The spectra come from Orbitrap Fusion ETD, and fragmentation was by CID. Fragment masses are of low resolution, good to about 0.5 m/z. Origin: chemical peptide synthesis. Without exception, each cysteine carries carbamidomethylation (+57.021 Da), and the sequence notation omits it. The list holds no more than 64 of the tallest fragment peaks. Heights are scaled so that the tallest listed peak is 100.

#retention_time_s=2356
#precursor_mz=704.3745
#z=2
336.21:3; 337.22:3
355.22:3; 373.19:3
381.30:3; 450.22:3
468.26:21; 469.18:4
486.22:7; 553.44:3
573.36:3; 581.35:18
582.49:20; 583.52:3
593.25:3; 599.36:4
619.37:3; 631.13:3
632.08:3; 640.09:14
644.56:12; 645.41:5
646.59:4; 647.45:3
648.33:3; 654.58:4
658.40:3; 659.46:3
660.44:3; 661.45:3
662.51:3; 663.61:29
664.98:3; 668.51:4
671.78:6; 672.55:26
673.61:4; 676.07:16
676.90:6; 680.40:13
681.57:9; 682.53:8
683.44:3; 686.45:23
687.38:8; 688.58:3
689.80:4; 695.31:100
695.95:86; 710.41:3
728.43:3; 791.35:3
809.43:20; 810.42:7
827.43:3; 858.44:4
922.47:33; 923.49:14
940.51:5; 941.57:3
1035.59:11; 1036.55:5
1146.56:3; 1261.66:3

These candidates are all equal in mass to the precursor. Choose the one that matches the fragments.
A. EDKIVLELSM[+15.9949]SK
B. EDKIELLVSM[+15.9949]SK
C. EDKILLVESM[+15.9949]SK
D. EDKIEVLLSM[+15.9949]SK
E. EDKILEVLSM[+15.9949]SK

E, that is, EDKILEVLSM[+15.9949]SK.

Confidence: 99%
Peaks accounted for: y3 = 381.30 | y6 = 680.40 | y7 = 809.43 | y8 = 922.47 | y9 = 1035.59 | y10^2 = 582.49 | y11^2 = 640.09 | b3 = 373.19 | b4 = 486.22 | b5 = 599.36 | b6 = 728.43 | b7 = 827.43 | b8 = 940.51 | y4-H2O = 450.22 | y7-H2O = 791.35 | b3-H2O = 355.22 | b6-H2O = 710.41 | y4 or b4-H2O = 468.26 | y5 or b5-H2O = 581.35 | prec-H2O^2 = 695.31 | b8 iso1 = 941.57 | y9 iso1 = 1036.55